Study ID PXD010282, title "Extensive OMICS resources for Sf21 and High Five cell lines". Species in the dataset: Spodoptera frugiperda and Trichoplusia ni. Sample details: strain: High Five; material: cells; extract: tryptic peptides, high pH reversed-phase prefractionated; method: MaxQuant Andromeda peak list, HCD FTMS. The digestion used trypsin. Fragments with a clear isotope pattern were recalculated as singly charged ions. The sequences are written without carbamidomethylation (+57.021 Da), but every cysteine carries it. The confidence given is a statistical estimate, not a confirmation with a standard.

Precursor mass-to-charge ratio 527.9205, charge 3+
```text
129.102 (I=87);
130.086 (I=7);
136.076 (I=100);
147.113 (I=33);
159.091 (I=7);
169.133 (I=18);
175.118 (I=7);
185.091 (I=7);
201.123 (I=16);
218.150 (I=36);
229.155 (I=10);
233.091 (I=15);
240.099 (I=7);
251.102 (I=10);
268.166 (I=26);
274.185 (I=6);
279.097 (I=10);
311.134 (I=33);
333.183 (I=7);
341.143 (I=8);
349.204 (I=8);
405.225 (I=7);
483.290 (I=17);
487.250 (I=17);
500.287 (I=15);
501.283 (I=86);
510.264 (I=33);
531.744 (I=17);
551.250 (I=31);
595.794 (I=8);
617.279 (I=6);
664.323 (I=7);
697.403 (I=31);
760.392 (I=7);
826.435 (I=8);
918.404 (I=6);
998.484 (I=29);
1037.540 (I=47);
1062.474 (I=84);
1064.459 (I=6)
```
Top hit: YDLKPN[Deamidated]DAIM[Oxidation]ADAK
Certainty: 95%
PTMs: deamidation on N6 and oxidation on M10 | Calculated monoisotopic mass: 1580.7392 Da | Mass error: +0.3 ppm | Bond coverage: 8 of 13 | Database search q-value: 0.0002 | Order not fixed by the main ion series: Y1-D2, P5-A8, M10-A11
Peak labels:
mz,ion
147.113,y(1) +K
218.150,y(2) +A
333.183,y(3) +D
551.250,y(5) +M[Oxidation]A
664.323,y(6) +I
1062.474,y(10)
531.744,y(10)^2
595.794,y(11)^2 +K
279.097,b(2) +YD
129.102,y(1)-H2O
130.086,y(1)-NH3
201.123,y(2)-NH3
487.250,y(5)-CH4SO
998.484,y(10)-CH4SO
251.102,a(2)
136.076,Imm-Y